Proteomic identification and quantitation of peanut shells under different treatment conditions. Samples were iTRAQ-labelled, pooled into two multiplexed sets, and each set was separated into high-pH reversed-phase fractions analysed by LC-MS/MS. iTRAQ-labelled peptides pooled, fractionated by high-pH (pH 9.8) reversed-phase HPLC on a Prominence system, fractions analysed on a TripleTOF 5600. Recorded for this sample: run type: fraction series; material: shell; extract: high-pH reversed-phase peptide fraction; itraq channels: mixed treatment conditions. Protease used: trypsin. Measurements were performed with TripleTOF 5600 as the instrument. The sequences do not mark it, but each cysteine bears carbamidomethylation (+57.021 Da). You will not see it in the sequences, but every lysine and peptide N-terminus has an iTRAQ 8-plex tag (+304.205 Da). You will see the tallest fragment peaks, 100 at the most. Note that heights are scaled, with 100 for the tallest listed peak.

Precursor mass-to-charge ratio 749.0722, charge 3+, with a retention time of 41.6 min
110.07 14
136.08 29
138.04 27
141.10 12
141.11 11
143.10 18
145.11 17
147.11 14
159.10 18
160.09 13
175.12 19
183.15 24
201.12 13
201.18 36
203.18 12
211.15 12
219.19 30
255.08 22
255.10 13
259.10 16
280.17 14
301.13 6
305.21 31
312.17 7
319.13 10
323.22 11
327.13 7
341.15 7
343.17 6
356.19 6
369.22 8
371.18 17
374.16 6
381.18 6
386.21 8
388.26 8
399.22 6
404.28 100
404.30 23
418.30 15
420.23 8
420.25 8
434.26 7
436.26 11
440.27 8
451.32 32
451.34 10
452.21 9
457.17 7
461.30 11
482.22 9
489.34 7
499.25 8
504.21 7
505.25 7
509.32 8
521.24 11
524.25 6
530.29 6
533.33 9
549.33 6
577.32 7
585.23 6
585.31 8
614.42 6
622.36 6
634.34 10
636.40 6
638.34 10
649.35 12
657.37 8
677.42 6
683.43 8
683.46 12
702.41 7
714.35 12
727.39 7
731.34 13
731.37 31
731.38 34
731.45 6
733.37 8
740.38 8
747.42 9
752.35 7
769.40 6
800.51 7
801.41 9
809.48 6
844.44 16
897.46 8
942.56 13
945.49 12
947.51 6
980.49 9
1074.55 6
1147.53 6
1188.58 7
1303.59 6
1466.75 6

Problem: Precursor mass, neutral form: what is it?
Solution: 2244.195 Da, found by subtracting 1.00728 from the m/z and multiplying the difference by 3.

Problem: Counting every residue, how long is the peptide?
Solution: A total of 17 residues.

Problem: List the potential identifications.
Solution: VPISVAADDQTLPICWR [0.99]

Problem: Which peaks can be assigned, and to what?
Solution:
- 175.12: y(1)
- 305.21: intact tag
- 404.28: b(1)
- 521.24: y(3)
- 614.42: b(3)
- 683.43: b(4)-H2O
- 714.35: y(5)-NH3
- 731.37: y(5)
- 800.51: b(5)
- 844.44: y(6)
- 945.49: y(7)
- 1188.58: y(9)
- 1303.59: y(10)

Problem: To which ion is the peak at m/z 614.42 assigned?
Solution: The peak at m/z 614.42 is b(3): the first 3 residues (VPI), charge 1+.

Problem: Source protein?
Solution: Aspartic proteinase Asp1 (Ahy_B03g063762, A0A444ZXX4), residues 312 to 328; the same sequence is also encoded elsewhere (other genes: 1).

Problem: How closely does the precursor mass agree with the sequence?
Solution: The m/z calculates to 749.0699, so the error is +3.0 ppm.

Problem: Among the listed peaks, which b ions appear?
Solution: b1, b3 and b5.